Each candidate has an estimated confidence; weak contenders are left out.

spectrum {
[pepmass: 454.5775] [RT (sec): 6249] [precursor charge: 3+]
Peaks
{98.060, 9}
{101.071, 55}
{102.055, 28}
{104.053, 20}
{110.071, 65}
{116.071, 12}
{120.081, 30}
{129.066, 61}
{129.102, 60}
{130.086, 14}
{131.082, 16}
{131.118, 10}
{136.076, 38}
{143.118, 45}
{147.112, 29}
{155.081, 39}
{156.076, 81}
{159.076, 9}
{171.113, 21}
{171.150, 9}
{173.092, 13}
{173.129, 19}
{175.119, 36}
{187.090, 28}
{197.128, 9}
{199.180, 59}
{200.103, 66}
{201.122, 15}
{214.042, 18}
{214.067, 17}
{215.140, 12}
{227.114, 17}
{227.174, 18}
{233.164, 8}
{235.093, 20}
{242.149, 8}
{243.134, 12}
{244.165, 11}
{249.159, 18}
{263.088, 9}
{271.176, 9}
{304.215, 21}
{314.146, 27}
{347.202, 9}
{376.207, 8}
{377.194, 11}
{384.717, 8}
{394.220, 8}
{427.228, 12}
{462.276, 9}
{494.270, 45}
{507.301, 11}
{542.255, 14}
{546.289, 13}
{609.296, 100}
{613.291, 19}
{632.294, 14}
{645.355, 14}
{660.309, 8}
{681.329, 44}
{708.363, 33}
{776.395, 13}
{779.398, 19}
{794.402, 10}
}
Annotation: 156.076 is y(1) | 227.114 is y(2) | 314.146 is y(3) | 427.228 is y(4) | 542.255 is y(5) | 613.291 is y(6) | 394.220 is b(3) | 507.301 is b(4) | 376.207 is b(3)-H2O | 377.194 is b(3)-NH3 | 101.071 is Imm-Q | 102.055 is Imm-E | 110.071 is Imm-H
Candidates:
1) KHQLLEADISAH (99%)
Modifications: none; Bond coverage: 8 of 11; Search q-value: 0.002; Peptide ends: one end was not made by the enzyme

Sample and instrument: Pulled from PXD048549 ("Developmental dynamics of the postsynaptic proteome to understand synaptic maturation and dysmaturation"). Organisms in this study: Callithrix jacchus and Mus musculus. Experimental condition: health: normal; time: adult; extract: postsynaptic density fraction. The proteins were cleaved with trypsin. Run on Q Exactive HF-X, fragmented with HCD.